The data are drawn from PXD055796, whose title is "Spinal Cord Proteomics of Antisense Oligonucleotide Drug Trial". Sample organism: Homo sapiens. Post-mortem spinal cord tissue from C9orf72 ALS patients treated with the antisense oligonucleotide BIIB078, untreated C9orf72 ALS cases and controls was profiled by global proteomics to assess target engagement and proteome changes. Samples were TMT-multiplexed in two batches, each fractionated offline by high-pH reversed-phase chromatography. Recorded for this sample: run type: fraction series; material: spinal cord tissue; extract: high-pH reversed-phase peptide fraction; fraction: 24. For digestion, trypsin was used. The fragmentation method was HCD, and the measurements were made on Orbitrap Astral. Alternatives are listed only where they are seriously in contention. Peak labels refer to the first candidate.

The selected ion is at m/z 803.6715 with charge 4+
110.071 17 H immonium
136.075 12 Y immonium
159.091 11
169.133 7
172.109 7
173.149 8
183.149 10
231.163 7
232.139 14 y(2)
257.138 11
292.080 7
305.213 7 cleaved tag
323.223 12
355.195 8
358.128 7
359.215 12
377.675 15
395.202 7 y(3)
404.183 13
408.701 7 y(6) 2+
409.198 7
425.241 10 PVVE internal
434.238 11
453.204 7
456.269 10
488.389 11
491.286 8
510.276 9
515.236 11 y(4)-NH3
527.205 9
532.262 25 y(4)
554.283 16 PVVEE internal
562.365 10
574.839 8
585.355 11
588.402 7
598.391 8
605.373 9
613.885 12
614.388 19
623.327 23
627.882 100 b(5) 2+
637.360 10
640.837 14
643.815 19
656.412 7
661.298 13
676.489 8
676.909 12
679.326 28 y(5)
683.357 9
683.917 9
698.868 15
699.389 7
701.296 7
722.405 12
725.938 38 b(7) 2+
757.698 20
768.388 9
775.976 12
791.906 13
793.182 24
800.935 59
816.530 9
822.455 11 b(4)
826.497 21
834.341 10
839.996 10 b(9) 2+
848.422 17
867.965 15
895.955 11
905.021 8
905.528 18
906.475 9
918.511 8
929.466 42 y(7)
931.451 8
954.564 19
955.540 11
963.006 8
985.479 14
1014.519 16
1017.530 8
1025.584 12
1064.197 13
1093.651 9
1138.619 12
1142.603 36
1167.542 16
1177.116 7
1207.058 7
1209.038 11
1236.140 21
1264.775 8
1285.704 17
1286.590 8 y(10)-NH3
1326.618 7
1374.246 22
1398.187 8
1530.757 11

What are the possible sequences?
(tmtpro)-LLC(cam)MK(tmtpro)PVVEETMQDIHFHYGR (confidence 99%)

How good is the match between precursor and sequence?
The calculated value is m/z 803.6732, and the resulting error is -2.1 ppm.